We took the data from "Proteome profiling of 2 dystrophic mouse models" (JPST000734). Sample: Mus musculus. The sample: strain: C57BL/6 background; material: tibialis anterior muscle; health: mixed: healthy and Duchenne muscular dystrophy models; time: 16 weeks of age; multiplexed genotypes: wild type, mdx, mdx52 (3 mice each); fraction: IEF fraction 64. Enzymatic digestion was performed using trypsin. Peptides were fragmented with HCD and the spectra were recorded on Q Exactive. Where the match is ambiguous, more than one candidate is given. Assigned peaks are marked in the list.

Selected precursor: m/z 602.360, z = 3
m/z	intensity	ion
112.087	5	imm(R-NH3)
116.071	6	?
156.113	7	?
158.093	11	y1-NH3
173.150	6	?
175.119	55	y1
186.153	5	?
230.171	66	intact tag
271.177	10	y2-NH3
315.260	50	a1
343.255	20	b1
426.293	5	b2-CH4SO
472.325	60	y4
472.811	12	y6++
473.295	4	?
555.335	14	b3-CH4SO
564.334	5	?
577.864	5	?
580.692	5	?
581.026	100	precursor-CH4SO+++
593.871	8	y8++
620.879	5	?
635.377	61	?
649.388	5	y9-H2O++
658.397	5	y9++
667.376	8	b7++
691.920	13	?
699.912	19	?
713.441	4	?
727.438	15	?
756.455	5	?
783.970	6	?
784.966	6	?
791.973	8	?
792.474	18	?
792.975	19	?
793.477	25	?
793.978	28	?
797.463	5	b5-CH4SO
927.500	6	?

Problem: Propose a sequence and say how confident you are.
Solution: [+229.1629]-IM[+15.9949]ELEK[+229.1629]DLALR
Confidence: 99%
Alternative assignments: n/a

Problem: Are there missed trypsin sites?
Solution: n = 1; after K6.

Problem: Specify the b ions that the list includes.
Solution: b1 and b7.

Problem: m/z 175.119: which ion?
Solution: Peak m/z 175.119 -> y1: the last residue (R), charge 1+.